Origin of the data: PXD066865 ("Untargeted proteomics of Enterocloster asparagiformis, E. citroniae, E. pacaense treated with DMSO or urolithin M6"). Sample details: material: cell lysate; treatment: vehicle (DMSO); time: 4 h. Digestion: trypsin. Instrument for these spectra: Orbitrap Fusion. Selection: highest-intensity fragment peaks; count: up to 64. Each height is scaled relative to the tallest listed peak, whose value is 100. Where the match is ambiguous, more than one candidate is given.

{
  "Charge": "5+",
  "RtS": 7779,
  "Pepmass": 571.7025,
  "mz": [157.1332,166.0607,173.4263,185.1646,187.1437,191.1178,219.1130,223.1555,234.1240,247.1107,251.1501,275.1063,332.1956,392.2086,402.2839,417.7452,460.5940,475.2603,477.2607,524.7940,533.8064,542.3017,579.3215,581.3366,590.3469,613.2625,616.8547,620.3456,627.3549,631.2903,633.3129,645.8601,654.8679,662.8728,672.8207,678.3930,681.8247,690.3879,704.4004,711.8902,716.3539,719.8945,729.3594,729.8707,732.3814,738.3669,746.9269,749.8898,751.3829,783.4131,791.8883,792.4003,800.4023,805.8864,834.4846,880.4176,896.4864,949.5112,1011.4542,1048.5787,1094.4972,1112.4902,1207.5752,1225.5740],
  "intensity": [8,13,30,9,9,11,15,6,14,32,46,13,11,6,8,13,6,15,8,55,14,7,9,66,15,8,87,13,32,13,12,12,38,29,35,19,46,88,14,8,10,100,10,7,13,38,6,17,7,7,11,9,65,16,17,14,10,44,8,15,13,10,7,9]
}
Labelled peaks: 191.1178 -> FA-CO internal, 219.1130 -> FA internal, 223.1555 -> a2, 251.1501 -> b2, 332.1956 -> LFA internal, 417.7452 -> y7^2, 460.5940 -> y12^3, 475.2603 -> y8^2, 524.7940 -> y9^2, 579.3215 -> y4, 581.3366 -> y10^2, 616.8547 -> y11^2, 633.3129 -> b6, 672.8207 -> b14-H2O^2, 678.3930 -> y5, 681.8247 -> b14^2, 690.3879 -> y12^2, 729.3594 -> b15-H2O^2, 732.3814 -> b7, 738.3669 -> b15^2, 746.9269 -> y13^2, 834.4846 -> y7, 949.5112 -> y8, 1048.5787 -> y9
Peptide call: IHPGNNVGKGGDDTLFALVDGVVKFER [high]
Modifications: none
Chemical formula: C127H200N36O39
Neutral mass: 2853.476 Da
Order taken from the database: I1-H2, P3-N6, G8-T14, G21-V22, K24-R27